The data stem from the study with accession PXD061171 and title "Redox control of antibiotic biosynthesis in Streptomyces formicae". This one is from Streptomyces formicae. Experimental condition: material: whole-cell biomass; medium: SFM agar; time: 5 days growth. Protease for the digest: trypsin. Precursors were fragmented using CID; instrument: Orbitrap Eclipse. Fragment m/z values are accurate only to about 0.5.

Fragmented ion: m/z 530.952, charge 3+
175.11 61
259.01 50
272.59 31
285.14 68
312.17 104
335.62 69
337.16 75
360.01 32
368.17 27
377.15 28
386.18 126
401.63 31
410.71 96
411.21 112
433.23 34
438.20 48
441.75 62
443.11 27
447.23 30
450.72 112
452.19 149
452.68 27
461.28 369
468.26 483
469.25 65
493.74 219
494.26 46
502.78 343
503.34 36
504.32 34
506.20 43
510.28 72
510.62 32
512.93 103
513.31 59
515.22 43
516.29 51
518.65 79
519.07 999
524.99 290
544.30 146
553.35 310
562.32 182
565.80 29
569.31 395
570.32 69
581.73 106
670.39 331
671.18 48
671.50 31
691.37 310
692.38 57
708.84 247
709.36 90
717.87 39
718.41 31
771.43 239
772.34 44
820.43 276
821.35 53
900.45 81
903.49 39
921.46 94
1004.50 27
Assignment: [+304.2071]-GVTEETTTGVHR
Confidence in the match: secure, 99%
PTMs: a TMTpro tag on the N-terminus
Molecular formula: C60[13C]7H112N18[15N]2O24
Calculated mass: 1589.8334 Da
Explained intensity: 69%
Bond coverage: 10 of 11
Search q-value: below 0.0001
Protein's organism: Streptomyces formicae
Residues the ladder does not order: G1-V2
Peak identities:
468.26 → y4
569.31 → y5
461.28 → b2 or b6++
502.78 → b7-H2O++
670.39 → y6
691.37 → b4
553.35 → b8-H2O++
524.99 → precursor-H2O+++
820.43 → b5
708.84 → b11++
771.43 → y7
562.32 → b3 or b8++
452.19 → b6-H2O++
544.30 → b3-H2O
386.18 → y7++
411.21 → y3
450.72 → y8++
581.73 → b9-H2O++
312.17 → y2
410.71 → y11+++ or b5++
921.46 → b6
900.45 → y8
335.62 → y6++
570.32 → y5 13C
285.14 → y5++
469.25 → y4 13C
175.11 → y1
692.38 → b4 13C
821.35 → b5 13C
772.34 → y7 13C
515.22 → y9++
903.49 → b6-H2O
433.23 → a2
565.80 → y10++
1004.50 → b7-H2O